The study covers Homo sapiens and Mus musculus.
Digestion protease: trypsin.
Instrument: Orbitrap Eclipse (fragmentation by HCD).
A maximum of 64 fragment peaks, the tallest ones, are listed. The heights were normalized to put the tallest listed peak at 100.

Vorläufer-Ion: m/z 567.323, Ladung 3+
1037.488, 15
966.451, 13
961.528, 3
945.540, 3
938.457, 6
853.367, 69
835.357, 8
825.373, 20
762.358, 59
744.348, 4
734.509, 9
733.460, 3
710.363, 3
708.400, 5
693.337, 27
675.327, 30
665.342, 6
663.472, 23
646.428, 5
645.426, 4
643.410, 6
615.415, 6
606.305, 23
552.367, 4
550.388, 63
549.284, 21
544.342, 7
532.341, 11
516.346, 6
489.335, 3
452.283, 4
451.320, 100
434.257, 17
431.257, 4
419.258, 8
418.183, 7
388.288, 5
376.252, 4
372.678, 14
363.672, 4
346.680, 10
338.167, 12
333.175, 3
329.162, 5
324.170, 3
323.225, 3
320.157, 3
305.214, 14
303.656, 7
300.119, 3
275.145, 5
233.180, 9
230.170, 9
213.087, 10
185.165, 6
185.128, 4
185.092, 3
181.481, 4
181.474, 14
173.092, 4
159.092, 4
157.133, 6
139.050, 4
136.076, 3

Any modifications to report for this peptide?
Yes, the peptide bears a TMTpro tag on the N-terminus, carbamidomethylation on C5 and a TMTpro tag on K10.

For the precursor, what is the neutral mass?
Neutral mass: 1698.947 Da; formula: (m/z − 1.00728) × 3.

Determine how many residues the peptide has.
Residues: 10.

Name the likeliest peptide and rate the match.
(tmtpro)-EDGSC(cam)LALVK(tmtpro) [0.99]

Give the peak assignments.
* 157.133 = LA-CO internal
* 185.128 = LA internal
* 305.214 = whole tag
* 434.257 = b1
* 451.320 = y1
* 549.284 = b2
* 550.388 = y2
* 606.305 = b3
* 663.472 = y3
* 665.342 = a4
* 675.327 = b4-H2O
* 693.337 = b4
* 734.509 = y4
* 825.373 = a5
* 835.357 = b5-H2O
* 853.367 = b5
* 938.457 = a6
* 966.451 = b6
* 1037.488 = b7